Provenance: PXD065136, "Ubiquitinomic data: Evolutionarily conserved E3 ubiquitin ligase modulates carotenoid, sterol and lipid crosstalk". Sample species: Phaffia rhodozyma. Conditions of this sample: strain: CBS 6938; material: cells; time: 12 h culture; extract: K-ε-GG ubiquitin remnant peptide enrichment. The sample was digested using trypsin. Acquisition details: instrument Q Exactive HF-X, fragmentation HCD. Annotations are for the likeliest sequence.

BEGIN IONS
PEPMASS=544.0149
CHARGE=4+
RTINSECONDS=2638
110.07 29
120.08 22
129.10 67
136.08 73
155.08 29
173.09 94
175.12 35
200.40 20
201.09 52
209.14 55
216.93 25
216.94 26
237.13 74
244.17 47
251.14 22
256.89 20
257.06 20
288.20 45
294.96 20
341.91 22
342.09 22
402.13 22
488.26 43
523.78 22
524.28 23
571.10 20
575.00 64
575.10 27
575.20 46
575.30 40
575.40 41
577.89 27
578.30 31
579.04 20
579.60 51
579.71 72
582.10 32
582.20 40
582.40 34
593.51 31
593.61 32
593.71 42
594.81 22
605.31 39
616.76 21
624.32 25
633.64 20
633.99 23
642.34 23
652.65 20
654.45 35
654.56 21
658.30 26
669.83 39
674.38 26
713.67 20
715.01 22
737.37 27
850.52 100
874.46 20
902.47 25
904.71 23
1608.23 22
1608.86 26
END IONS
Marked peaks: 136.08 -> imm. Y | 173.09 -> a2 | 175.12 -> y1 | 201.09 -> b2 | 288.20 -> y2 | 488.26 -> y8 2+ | 523.78 -> y9 2+ | 524.28 -> y9 2+ M+1 | 605.31 -> y10 2+ | 669.83 -> y11 2+ | 674.38 -> y5 | 874.46 -> y7
Sequences that fit: {"AEQYTK(+114.04)EYATAEKEEIR": "very strong, 99%"}
PTMs: a diglycine remnant of ubiquitin on K6 | Calculated mass: 2172.0335 Da | Precursor error: -1.4 ppm | Share of listed intensity explained: 23% | Cleavages seen: 9 of 16 | Protein match: 60s ribosomal protein l7 (A0A0F7SQN3) | Taxon: Phaffia rhodozyma | Observed mass: 2172.030 Da | Residues the ladder does not order: A1-E2, Q3-K6, A11-E12, K13-E15